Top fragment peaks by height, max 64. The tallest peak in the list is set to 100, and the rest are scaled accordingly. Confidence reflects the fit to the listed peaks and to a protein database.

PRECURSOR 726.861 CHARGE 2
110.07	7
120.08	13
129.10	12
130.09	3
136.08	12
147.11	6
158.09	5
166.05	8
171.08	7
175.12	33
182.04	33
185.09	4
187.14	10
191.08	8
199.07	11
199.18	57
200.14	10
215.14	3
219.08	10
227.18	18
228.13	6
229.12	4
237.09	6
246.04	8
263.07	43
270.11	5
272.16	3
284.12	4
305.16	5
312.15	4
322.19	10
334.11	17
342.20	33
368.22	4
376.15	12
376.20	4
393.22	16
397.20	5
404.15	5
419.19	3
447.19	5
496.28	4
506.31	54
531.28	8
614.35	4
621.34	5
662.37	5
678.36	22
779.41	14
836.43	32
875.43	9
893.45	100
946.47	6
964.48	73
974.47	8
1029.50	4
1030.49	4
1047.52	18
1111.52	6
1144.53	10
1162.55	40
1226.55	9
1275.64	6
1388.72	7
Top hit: LLDM(ox)AGGTGDIAFR - 99%
Modifications: oxidation on M4 | Chemical formula: C62H101N17O21S | Backbone bonds with an ion: 12 of 13
Peak annotations: 120.08: imm. F, 158.09: y1-NH3, 175.12: y1, 191.08: M(ox)A-CO internal, 199.18: a2, 219.08: M(ox)A internal, 227.18: b2, 229.12: LD internal, 263.07: DM(ox) internal, 305.16: y2-NH3, 322.19: y2, 334.11: DM(ox)A internal, 342.20: b3, 376.15: LDM(ox) internal, 376.20: y3-NH3, 393.22: y3, 447.19: LDM(ox)A internal, 496.28: b5-CH4SO, 506.31: y4, 621.34: y5, 678.36: y6, 779.41: y7, 836.43: y8, 875.43: y9-H2O, 893.45: y9, 946.47: y10-H2O, 964.48: y10, 1047.52: y11-CH4SO, 1111.52: y11, 1162.55: y12-CH4SO, 1226.55: y12, 1275.64: y13-CH4SO

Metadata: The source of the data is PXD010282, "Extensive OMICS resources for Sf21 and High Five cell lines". Organisms in this study: Spodoptera frugiperda and Trichoplusia ni. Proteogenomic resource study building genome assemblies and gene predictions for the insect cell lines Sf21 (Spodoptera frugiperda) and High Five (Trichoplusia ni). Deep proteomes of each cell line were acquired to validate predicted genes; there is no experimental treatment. Sample details: strain: Sf21; material: cells; extract: tryptic peptides, high pH reversed-phase prefractionated; method: MaxQuant Andromeda peak list, HCD FTMS. The protease used was trypsin. Charge deconvolution was applied to those fragments whose charge was readable.